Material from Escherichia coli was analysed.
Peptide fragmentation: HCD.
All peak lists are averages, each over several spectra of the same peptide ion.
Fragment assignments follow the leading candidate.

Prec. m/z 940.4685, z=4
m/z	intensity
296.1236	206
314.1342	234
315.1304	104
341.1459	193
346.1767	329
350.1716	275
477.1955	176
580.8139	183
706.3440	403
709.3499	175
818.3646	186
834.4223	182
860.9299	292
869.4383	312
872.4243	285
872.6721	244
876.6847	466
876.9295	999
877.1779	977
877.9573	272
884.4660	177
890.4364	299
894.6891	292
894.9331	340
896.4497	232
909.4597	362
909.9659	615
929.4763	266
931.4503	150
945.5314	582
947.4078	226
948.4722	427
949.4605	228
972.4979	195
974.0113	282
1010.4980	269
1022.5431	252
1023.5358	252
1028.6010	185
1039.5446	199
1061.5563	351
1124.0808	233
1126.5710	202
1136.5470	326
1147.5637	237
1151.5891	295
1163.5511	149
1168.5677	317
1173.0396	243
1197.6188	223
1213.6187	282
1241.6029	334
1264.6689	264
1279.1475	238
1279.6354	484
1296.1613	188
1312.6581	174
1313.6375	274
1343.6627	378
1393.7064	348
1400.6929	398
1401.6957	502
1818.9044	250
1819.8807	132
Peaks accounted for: y6 at 706.3440, y7 +K at 834.4223, y8 +N at 948.4722, y9 +I at 1061.5563, y10^2 +V at 580.8139, y16 at 1818.9044, y16^2 at 909.9659, y17^2 +K at 974.0113, y18^2 +V at 1023.5358, y20^2 +SN at 1124.0808, y21^2 +F at 1197.6188, y22^2 +Y at 1279.1475, y23^2 +E at 1343.6627, y30^3 at 1168.5677, y30^4 at 876.6847, y8-CH4SO at 884.4660, y8-NH3 at 931.4503, y16-CH4SO^2 at 877.9573, b18-H2O^2 at 1010.4980, int. PSE-H2O at 296.1236, int. PSE at 314.1342, int. PSEY at 477.1955, y30^4 isotope at 876.9295, y30^4 2nd isotope at 877.1779, y8 isotope at 949.4605, y22^2 isotope at 1279.6354, y16 isotope at 1819.8807
Best candidate: LAAPSEYNQVEYFSNVKPDLFADVINKFM[Oxidation]AHGK (good, 90%)
Modified residues: oxidation on M29; Matched intensity: 48%; Backbone bonds with an ion: 13 of 32; Species: Escherichia coli